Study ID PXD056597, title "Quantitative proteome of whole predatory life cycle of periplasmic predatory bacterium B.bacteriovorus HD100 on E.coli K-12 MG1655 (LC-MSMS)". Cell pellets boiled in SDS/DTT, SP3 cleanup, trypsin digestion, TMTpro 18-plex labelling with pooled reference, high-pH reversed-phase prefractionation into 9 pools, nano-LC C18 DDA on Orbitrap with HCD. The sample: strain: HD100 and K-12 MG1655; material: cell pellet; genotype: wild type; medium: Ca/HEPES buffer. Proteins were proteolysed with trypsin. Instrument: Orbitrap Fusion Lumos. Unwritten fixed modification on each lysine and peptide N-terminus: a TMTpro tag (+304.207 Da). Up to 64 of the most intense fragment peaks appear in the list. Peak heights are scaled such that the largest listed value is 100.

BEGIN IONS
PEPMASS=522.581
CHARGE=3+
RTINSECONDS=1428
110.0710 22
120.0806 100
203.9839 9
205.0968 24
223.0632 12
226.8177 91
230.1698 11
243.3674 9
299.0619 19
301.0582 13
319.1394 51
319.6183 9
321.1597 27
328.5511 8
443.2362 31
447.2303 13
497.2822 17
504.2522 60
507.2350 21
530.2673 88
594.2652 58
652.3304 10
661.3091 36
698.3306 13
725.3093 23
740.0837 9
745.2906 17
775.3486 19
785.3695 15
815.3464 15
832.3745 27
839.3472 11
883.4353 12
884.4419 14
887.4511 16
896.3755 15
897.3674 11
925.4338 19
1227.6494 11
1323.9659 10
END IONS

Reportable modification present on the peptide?
Negative.

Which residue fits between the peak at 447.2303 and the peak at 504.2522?
Measured gap 57.0219 versus residue mass 57.0215: a match to glycine (G).

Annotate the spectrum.
447.2303 → y5
504.2522 → y6
321.1597 → y7(2+)
698.3306 → y8
785.3695 → y9
652.3304 → b3
925.4338 → b6
897.3674 → y10-NH3
110.0710 → immonium H

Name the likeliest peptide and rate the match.
TDMESGHGGASGR (confidence 0.99)

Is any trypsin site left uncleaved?
Zero missed sites.

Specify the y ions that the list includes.
y5, y6, y7, y8 and y9.